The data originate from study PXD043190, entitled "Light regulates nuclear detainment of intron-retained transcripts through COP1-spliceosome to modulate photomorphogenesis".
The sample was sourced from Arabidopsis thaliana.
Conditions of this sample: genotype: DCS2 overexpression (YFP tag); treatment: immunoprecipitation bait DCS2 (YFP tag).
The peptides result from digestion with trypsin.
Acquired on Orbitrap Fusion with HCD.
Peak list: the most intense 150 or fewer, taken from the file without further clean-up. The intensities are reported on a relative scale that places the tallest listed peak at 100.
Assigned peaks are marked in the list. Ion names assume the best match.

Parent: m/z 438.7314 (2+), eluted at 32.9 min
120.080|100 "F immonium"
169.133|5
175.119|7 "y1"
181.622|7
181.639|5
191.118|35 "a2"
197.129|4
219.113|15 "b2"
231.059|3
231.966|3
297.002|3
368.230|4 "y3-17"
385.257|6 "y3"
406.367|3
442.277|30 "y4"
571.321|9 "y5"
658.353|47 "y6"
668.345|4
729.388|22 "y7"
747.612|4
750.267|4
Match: FASEGPLR - 0.99
Formula: C39H61N11O12
Precursor mass error: -2.1 ppm
Explained intensity: 86%
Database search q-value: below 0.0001
Precursor neutral mass: 875.448 Da